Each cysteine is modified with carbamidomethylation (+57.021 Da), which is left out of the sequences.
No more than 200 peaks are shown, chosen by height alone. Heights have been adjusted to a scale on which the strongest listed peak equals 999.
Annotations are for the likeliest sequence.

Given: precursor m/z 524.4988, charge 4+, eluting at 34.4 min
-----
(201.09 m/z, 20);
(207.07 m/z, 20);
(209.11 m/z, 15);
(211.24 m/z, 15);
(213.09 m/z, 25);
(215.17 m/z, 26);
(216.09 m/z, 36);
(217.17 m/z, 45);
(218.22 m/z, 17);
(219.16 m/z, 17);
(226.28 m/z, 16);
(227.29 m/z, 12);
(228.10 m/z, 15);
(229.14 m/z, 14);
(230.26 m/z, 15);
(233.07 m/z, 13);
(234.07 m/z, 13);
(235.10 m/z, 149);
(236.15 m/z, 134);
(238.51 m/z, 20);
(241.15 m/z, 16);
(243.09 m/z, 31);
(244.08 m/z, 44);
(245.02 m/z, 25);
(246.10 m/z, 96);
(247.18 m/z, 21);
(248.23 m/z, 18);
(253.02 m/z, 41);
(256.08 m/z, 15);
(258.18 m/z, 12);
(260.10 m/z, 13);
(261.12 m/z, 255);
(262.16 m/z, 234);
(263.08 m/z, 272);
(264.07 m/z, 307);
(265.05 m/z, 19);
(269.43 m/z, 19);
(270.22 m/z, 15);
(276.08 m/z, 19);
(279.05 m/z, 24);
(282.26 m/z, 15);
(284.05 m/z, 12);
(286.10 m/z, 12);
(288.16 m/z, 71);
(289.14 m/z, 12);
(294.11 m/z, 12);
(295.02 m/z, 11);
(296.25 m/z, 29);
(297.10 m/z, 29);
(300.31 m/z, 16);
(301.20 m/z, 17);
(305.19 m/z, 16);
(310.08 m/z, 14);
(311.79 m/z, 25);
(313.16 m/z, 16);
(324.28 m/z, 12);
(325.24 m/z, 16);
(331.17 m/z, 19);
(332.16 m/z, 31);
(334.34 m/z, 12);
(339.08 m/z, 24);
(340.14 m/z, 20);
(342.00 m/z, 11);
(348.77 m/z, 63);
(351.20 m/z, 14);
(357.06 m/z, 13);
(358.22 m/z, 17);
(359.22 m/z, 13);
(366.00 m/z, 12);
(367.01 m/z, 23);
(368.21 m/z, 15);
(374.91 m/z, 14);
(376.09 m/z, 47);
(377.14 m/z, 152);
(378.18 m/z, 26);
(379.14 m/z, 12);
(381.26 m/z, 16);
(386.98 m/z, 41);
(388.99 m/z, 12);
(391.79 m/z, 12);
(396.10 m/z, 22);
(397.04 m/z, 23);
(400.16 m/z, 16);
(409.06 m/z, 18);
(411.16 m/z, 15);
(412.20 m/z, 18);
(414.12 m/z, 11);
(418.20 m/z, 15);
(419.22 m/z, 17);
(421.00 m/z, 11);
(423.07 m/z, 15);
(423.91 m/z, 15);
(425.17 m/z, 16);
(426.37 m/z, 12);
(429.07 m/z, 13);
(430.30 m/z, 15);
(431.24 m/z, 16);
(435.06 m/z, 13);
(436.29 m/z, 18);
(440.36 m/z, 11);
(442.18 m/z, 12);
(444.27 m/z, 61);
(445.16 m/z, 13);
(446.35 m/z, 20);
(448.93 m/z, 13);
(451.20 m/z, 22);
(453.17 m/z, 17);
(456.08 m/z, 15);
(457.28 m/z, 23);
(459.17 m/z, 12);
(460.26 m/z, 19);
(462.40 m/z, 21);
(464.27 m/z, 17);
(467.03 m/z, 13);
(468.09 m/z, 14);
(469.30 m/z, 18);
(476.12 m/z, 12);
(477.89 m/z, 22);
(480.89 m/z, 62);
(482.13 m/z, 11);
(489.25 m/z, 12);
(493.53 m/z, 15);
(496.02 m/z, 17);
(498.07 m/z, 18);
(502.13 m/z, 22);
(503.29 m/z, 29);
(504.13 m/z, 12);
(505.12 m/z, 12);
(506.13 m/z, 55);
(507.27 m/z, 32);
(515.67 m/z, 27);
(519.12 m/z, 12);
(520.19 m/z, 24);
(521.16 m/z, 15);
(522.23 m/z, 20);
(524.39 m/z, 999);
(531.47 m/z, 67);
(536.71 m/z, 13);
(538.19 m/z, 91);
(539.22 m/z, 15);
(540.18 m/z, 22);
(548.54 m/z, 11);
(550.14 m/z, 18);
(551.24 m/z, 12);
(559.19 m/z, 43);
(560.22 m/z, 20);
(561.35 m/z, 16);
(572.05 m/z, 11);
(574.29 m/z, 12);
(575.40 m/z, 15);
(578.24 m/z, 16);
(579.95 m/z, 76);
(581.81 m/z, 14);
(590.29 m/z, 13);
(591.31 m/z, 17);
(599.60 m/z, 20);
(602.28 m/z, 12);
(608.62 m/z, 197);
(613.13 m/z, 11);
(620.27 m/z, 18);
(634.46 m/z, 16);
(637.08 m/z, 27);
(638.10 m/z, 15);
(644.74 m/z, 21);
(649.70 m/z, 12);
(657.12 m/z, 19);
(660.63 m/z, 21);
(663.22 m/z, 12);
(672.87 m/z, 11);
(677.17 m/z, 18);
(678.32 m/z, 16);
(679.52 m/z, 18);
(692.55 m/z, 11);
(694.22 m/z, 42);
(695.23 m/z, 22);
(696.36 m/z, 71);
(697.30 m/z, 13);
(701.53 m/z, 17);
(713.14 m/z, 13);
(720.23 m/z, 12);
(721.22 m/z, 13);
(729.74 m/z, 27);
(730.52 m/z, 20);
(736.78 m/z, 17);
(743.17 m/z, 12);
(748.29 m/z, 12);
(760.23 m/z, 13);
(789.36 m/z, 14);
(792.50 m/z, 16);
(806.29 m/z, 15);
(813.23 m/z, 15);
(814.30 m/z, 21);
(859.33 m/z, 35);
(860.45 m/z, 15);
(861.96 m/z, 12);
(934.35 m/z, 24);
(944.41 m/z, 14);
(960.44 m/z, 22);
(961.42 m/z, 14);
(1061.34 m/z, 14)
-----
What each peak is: y2 +LR at 288.16, y4 +GV at 444.27, y5 +D at 559.19, y6 +H at 696.36, y7 +Y at 859.33, y8 +T at 960.44, y9^2+ +T at 531.47, y10^2+ +P at 579.95, y10^3+ at 386.98, y11^2+ +G at 608.62, y13^2+ +GW at 729.74, b2 +DH at 253.02, b5 +NNG at 538.19, b6 +V at 637.08, b7 +G at 694.22, b2-H2O at 235.10, y4 iso1 at 445.16, b5 iso1 at 539.22, y5 iso1 at 560.22, b7 iso1 at 695.23, y6 iso1 at 697.30, y7 iso1 at 860.45, y8 iso1 at 961.42
Possible sequences:
#1 DHNNGVGWGPTTYHDGVLR (prob. 99%)
Modified residues: none; Precursor error: -0.3 ppm; Share of listed intensity explained: 18%; Backbone bonds with an ion: 13 of 18; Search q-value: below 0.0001

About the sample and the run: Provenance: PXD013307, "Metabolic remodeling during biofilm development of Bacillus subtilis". The sample was obtained from Bacillus subtilis subsp. subtilis NCIB 3610 = ATCC 6051 = DSM 10. The sample: strain: NCIB 3610; material: pellicle biofilm cells; time: 32 h. Proteolysis: trypsin. Method used for fragmentation: HCD. The fragment scans are low resolution (about ±0.5 m/z).